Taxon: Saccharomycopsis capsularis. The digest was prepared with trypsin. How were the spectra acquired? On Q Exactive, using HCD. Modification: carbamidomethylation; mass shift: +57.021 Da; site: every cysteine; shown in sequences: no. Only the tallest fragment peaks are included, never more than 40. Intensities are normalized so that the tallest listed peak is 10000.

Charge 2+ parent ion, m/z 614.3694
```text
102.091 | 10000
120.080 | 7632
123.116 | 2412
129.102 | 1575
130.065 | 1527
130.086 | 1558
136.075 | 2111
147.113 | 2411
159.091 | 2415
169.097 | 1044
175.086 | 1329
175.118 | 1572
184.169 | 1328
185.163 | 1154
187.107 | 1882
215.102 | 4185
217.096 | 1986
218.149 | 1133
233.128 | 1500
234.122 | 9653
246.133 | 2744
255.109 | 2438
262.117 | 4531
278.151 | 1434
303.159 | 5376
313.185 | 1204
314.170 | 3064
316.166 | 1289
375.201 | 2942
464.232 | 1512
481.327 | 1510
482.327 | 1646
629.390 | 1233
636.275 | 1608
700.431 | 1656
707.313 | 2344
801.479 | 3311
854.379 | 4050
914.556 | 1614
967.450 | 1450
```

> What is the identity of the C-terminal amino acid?
Lysine, written K.

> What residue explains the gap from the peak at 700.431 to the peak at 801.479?
The gap comes to 101.048. The residue that fits is threonine (T), residue mass 101.048.

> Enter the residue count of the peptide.
It contains 12 residues.

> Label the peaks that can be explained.
147.113 -> y1, 218.149 -> y2, 629.390 -> y6, 700.431 -> y7, 801.479 -> y8, 914.556 -> y9, 215.102 -> b2, 314.170 -> b3, 129.102 -> y1-H2O, 130.086 -> y1-NH3, 187.107 -> a2, 313.185 -> internal ALQ

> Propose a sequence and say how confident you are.
VDVLTALQAVAK (confident, 99%)

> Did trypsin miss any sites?
The peptide contains none.

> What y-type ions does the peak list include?
y1, y2, y6, y7, y8 and y9.